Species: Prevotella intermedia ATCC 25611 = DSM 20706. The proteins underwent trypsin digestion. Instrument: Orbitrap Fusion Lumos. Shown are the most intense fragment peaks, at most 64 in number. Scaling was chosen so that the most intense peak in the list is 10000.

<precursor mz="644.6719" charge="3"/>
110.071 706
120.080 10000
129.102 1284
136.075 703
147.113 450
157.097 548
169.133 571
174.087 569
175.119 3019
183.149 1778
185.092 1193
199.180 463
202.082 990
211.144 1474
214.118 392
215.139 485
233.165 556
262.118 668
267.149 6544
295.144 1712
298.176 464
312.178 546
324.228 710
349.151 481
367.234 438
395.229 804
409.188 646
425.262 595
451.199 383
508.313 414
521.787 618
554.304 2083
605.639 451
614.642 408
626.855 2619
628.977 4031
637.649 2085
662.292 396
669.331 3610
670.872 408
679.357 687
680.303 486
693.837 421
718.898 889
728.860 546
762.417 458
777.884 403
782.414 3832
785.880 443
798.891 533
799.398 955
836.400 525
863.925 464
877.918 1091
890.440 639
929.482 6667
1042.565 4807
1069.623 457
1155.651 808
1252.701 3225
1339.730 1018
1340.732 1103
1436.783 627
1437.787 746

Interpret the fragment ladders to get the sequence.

For the precursor at m/z 644.6719 in charge state 3+, the neutral mass is 1930.994 Da.

With water plus a proton (19.018) as the starting point, the y ladder from the C-terminus reads:
y1 175.119: +156.101 = R
y2 312.178: +137.059 = H
y3 425.262: +113.084 = L/I
y4 554.304: +129.042 = E
y5 669.331: +115.027 = D
y6 782.414: +113.083 = L/I
y7 929.482: +147.068 = F
y8 1042.565: +113.083 = L/I
y9 1155.651: +113.086 = L/I
y10 1252.701: +97.050 = P
y11 1339.730: +87.029 = S
y12 1436.783: +97.053 = P
Remaining mass between the last y ion and MH+: 495.22 = an unassigned stretch

With a proton (1.007) as the starting point, the b ladder from the N-terminus reads:
b2 295.144: +294.137 = maybe F + F
b3 409.188: +114.044 = N
b 680.303: +271.115 = perhaps D + R (order unknown)
b 890.440: +210.137 = perhaps L/I + P (order unknown)

From b 409.188, y 1436.783 and the neutral mass: 87.04 = S

Together the steps give (294.137 Da)NSPSPLLFLDELHR, with each open stretch written as its mass. L = Leu or Ile.

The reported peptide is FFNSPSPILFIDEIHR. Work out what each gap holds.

Gap 294.137 -> FF (294.137)
Total: 1930.994 Da calculated, 1930.994 Da from the precursor.

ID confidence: high, 99%
Annotated peaks: H immonium 110.071, F immonium 120.080, int SP-CO 157.097, int NS-CO 174.087, y(1) 175.119, int PI-CO 183.149, int SP 185.092, int NS 202.082, int PI 211.144, int FN 262.118, a(2) 267.149, b(2) 295.144, int SPI 298.176, y(2) 312.178, int PIL 324.228, int FNS 349.151, int PSPI 395.229, b(3) 409.188, y(3) 425.262, int PSPIL 508.313, y(8)++ 521.787, y(4) 554.304, y(10)++ 626.855, b(6)-H2O 662.292, y(5) 669.331, b(6) 680.303, y(12)++ 718.898, y(13)++ 762.417, y(6) 782.414, b(8) 890.440, y(7) 929.482, y(8) 1042.565, y(9) 1155.651, y(10) 1252.701, y(11) 1339.730, y(11) isotope 1340.732, y(12) 1436.783, y(12) isotope 1437.787